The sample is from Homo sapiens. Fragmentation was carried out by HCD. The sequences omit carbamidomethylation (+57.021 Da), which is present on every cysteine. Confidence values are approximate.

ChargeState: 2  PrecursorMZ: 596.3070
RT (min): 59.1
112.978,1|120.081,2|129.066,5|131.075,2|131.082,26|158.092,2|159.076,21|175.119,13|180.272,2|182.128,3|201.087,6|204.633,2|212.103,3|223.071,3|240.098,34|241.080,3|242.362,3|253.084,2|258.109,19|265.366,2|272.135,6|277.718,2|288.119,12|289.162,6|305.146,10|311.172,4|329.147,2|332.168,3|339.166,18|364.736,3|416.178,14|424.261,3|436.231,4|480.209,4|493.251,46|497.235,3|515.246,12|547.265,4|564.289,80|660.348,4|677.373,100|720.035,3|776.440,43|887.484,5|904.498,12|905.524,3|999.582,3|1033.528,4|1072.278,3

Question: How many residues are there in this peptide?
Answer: 11 residues.

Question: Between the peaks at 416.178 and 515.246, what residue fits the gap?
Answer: Observed 99.068, residue mass 99.068, matched to valine (V).

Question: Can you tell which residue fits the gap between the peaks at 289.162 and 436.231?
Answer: The gap comes to 147.069. The residue that fits is phenylalanine (F), residue mass 147.068.

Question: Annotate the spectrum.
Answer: immonium F = 120.08, internal-AG = 129.07, a(2) = 131.08, y(1)-NH3 = 158.09, b(2) = 159.08, y(1) = 175.12, internal-AE = 201.09, internal-EQ-H2O = 240.10, internal-EQ = 258.11, y(2)-NH3 = 272.14, b(3) = 288.12, y(2) = 289.16, internal-AEQ = 329.15, b(4) = 416.18, y(3) = 436.23, y(4) = 493.25, b(5)-H2O = 497.24, b(5) = 515.25, y(5)-NH3 = 547.27, y(5) = 564.29, y(6)-NH3 = 660.35, y(6) = 677.37, y(7) = 776.44, y(8) = 904.50

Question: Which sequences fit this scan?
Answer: SAEQVIAGFNR
Match confidence: 0.99